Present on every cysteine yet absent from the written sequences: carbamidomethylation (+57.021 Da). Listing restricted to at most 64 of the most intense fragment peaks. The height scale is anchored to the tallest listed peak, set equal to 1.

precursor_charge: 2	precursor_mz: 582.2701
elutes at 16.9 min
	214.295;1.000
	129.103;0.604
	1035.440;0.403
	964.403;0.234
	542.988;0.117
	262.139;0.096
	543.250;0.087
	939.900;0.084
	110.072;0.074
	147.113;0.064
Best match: KAEEYGSHDK 99%
Mods: none; Precursor mass error: +0.2 ppm; Explained intensity: 57%; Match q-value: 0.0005; Protein match: Isocitrate dehydrogenase [NADP] (NAMH_1235, B9L5J0); Precursor neutral mass: 1162.526 Da; Order not fixed by the main ion series: E3-Y5, G6-H8
Fragment ions:
ion	m/z
imm(H)	110.072
y1-H2O	129.103
y1	147.113
y2	262.139
y5	543.250
y8	964.403
y9	1035.440

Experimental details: In terms of species, the sample is from Nautilia sp. PV-1. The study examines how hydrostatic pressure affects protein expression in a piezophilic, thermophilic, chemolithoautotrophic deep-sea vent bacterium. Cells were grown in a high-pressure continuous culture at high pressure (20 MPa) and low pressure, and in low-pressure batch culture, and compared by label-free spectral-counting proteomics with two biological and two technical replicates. Recorded for this sample: strain: PV-1; material: cells; genome: NZ_CP026530. The protease used was trypsin. The instrument was Q Exactive HF.